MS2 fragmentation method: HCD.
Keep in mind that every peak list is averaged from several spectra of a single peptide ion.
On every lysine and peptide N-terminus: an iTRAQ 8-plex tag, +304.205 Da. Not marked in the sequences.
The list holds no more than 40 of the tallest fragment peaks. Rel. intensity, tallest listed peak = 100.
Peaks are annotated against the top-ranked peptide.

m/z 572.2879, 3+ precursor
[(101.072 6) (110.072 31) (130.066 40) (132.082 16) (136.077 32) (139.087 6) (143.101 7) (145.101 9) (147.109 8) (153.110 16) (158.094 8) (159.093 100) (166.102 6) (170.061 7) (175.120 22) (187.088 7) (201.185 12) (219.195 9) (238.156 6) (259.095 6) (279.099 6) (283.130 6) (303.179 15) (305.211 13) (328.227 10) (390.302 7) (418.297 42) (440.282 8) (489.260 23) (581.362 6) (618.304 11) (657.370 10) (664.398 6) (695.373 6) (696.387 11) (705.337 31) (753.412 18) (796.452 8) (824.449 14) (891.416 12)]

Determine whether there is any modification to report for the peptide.
The answer is no.

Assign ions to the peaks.
y(1) +R 175.120 | y(3) +GA 303.179 | y(4) +W 489.260 | y(5) +E 618.304 | y(6) +S 705.337 | y(7) +W 891.416 | b(1) +L 418.297 | b(2) +Y 581.362 | b(3) +D 696.387 | b(4) +G 753.412 | b(5) +A 824.449 | y(1)-NH3 158.094 | a(1) 390.302 | a(5) 796.452 | internal YD 279.099 | immonium Y 136.077 | immonium W 159.093 | cleaved tag 305.211

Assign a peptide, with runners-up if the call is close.
LYDGAWSEWGAR
Reliability: 99%

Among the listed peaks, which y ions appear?
y1, y3, y4, y5, y6 and y7.

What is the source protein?
3-mercaptopyruvate sulfurtransferase (sseA, P31142), residues 261 to 272.